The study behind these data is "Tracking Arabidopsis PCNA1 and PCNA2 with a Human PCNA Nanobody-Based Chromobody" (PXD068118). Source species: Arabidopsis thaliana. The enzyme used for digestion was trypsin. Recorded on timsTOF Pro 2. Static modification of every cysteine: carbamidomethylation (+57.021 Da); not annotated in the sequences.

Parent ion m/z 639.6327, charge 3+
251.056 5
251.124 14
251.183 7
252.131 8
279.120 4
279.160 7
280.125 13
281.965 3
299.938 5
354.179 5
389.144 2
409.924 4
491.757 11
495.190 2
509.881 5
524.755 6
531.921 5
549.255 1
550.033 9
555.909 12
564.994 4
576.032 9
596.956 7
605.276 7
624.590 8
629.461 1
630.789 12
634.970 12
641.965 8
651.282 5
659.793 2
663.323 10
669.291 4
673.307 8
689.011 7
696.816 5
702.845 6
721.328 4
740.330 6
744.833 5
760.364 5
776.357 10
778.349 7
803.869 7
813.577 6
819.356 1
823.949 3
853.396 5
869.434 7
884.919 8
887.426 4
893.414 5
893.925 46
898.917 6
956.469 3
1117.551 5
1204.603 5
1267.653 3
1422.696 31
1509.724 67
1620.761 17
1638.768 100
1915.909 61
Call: MFESPTQDKIADFEMK [99%]
Formula: C84H129N19O28S2
Share of listed intensity explained: 42%
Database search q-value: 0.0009
Observed mass: 1915.876 Da
Peptide ends: one end was not made by the enzyme
Order not shown by the fragments: T6-I10, D12-K16
Identified fragments: a2 (251.124) | b2 (279.120) | b4 (495.190) | y5-H2O (651.282) | y11 2+ (663.323) | y5 (669.291) | b12-H2O 2+ (673.307) | y12-H2O 2+ (702.845) | y6 (740.330) | y15 2+ (893.414) | y12 (1422.696) | y13 (1509.724) | y14-H2O (1620.761) | y14 (1638.768)